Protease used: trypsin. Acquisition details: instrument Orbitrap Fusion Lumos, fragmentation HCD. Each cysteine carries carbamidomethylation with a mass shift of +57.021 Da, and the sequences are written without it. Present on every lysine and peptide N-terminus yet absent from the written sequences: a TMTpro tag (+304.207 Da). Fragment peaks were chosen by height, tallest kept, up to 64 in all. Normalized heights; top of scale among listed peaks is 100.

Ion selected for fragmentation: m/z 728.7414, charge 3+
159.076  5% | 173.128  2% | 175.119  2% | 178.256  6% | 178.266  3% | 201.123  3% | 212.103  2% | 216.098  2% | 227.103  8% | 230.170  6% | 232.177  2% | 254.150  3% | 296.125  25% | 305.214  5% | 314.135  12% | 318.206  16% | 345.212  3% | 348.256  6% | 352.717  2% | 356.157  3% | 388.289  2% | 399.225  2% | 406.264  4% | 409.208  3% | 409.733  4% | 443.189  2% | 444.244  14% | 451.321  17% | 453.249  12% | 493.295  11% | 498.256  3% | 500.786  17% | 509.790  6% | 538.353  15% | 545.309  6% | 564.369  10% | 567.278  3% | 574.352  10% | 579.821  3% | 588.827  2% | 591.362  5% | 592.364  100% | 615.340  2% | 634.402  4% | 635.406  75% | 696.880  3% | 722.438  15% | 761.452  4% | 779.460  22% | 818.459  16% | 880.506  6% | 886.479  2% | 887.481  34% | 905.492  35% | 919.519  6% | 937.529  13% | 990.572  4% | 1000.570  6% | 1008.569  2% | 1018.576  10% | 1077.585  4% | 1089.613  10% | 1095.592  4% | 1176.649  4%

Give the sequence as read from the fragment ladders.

For the precursor at m/z 728.7414 in charge state 3+, the neutral mass is 2183.202 Da.

Beginning at water plus a proton (19.018), read the y ions from the C-terminus:
y1 451.321: +432.303 = K(+304.21)
y2 538.353: +87.032 = S
y3 635.406: +97.053 = P
y4 722.438: +87.032 = S
y5 779.460: +57.022 = G
y6 880.506: +101.046 = T
y7 937.529: +57.023 = G
y8 1008.569: +71.040 = A
y9 1095.592: +87.023 = S
Step from the final y ion to the whole peptide (MH+): 1088.62 = a gap (residues unknown)

b ladder (N-terminus first), start = proton (1.007):
b1 406.264: +405.257 = T with the terminal +304.21
b2 493.295: +87.031 = S
b3 592.364: +99.069 = V
b5 818.459: +226.095 = a gap that could be E + P
b6 905.492: +87.033 = S
b7 1018.576: +113.084 = L/I
b8 1089.613: +71.037 = A
b9 1176.649: +87.036 = S

Sequence with mass gaps: TSV<gap 226.095>SLASAGTGSPSK. Leu and Ile weigh the same, so both are written L.

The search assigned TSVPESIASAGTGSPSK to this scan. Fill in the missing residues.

226.095 Da is PE, whose residues add up to 226.095.
Calculated mass 2183.193 Da; observed 2183.202 Da.

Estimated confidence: 99%
Assignments:
592.364  b3
635.406  y3
905.492  b6
887.481  b6-H2O
296.125  int(PES-H2O)
779.460  y5
451.321  y1
318.206  y3++
818.459  b5
538.353  y2
722.438  y4
937.529  y7
314.135  int(PES)
493.295  b2
574.352  b3-H2O
564.369  a3
1089.613  b8
1018.576  b7
227.103  int(PE)
919.519  y7-H2O
880.506  y6
1000.570  b7-H2O
305.214  tag ion
159.076  int(AS)
761.452  y5-H2O
1176.649  b9
406.264  b1
1077.585  y9-H2O
1095.592  y9
201.123  int(SI)
498.256  int(PESIA)
352.717  y4-H2O++
173.128  int(SI-CO)
216.098  int(SAG)
1008.569  y8